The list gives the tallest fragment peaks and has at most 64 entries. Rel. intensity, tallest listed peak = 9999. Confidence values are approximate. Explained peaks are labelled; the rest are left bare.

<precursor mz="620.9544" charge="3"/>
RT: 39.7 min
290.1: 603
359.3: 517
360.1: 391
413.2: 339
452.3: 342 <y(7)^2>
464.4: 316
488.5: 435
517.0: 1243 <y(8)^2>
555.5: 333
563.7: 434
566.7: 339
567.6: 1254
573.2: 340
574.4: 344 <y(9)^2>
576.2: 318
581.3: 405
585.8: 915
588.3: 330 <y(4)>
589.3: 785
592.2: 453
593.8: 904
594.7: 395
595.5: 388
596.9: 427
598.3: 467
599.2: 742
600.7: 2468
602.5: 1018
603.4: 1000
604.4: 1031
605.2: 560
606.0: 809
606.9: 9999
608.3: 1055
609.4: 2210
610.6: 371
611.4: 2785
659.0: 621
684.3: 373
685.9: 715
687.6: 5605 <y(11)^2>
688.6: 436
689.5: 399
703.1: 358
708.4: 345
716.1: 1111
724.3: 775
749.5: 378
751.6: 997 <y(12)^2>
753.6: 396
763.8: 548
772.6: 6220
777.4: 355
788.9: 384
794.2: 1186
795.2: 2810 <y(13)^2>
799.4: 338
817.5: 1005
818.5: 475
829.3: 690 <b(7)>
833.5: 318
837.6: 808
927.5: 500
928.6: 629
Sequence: (carb)-TQSKPEDEADEWARR 0.85
PTMs: carbamylation on the N-terminus; Molecular formula: C76H117N25O30; Mass error: +0.8 ppm; Cleavages seen: 7 of 14; Protein match: LIM domain-binding protein 3 (Ldb3, Q9JKS4); Residues: 249-263; Protein's organism: Mus musculus

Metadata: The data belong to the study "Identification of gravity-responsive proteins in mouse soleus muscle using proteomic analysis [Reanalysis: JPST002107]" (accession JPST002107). Species of origin: Mus musculus. Sample conditions: strain: C57BL/6J; material: soleus muscle; treatment: hindlimb unloading. Enzyme used for proteolysis: trypsin. Data were collected on LTQ Orbitrap Elite. Fragment m/z values are accurate only to about 0.5.